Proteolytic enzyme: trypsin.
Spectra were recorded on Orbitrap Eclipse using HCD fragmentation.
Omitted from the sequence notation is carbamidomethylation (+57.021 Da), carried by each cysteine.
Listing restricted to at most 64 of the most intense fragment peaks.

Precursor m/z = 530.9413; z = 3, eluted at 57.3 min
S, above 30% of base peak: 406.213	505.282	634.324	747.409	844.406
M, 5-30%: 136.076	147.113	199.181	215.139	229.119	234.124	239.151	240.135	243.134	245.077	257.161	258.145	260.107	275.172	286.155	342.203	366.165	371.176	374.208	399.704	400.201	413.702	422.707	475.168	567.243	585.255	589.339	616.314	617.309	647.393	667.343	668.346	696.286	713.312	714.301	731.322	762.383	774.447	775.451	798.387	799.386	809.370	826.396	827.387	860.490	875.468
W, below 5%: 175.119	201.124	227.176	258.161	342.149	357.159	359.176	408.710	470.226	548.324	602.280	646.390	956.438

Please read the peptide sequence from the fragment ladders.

The uncharged mass of the precursor at m/z 530.9413 (3+) is 1589.802 Da.

y series, reading in from the C-terminus, initial value water plus a proton (19.018):
y1 147.113: +128.095 = K
y2 275.172: +128.059 = Q
y3 406.213: +131.041 = M
y4 505.282: +99.069 = V
y5 634.324: +129.042 = E
y6 747.409: +113.085 = L/I
y7 860.490: +113.081 = L/I
The whole peptide (MH+) lies 730.32 above the last y ion, matching a gap, left open

Take a proton (1.007) as the start and read the b series from the N-terminus:
b2 257.161: +256.154 = possibly K + Q (order not shown)
b? 602.280: +345.119 = a gap, left open
b? 731.322: +129.042 = E
b? 844.406: +113.084 = L/I

From these steps alone: <256.154><345.119>ELLEVMQK. Each L may be isoleucine.

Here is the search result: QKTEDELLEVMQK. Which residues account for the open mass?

256.154: QK, 256.154 by calculation
345.119: TED, 345.117 by calculation
Peptide mass: 1589.797 Da (calculated).

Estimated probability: 0.99
Peak annotations:
147.113  y1
275.172  y2
406.213  y3
505.282  y4
634.324  y5
747.409  y6
374.208  y6++
860.490  y7
617.309  y10++
257.161  b2
602.280  b5
731.322  b6
366.165  b6++
844.406  b7
422.707  b7++
258.145  y2-NH3
616.314  y5-H2O
239.151  b2-H2O
240.135  b2-NH3
470.226  b4-NH3
585.255  b5-NH3
713.312  b6-H2O
714.301  b6-NH3
357.159  b6-H2O++
826.396  b7-H2O
827.387  b7-NH3
413.702  b7-H2O++
199.181  int(LL-CO)
201.124  int(EV-CO)
215.139  int(EL-CO)
227.176  int(LL)
229.119  int(EV)
243.134  int(EL)
245.077  int(ED)
260.107  int(MQ)
342.203  int(LEV)
359.176  int(VMQ)
475.168  int(TEDE)